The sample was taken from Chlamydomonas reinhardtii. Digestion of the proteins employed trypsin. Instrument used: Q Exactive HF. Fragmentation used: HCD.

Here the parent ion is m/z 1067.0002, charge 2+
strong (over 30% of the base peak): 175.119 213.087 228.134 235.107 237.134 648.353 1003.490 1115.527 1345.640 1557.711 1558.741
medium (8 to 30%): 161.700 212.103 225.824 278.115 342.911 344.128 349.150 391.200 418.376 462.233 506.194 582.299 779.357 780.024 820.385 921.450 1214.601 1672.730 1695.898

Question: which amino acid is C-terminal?
Arginine [R].

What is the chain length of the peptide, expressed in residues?
20 residues in total.

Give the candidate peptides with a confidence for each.
INYANPDMVGHTGDMAATVR
Chance of being right: 0.99

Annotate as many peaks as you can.
b2: 228.134
y11: 1115.527
y6: 648.353
y1: 175.119
y15: 1557.711
y13: 1345.640
internal PD: 213.087
internal YA: 235.107
y9: 921.450
internal PDM: 344.128
b3: 391.200
y12: 1214.601
internal NY: 278.115
internal NYA: 349.150
internal NP: 212.103
b4: 462.233
y8: 820.385
y15²⁺: 779.357

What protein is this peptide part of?
phosphoglycerate mutase (2,3-diphosphoglycerate-independent) (CHLRE_06g272050v5, A8HVU5), residues 494 to 513 (not unique: other genes encoding it, 1).

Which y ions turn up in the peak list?
y1, y6, y8, y9, y11, y12, y13 and y15.

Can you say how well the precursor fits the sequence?
theoretical_mz=1066.9962; error=+3.7 ppm.

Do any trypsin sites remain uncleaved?
No, none.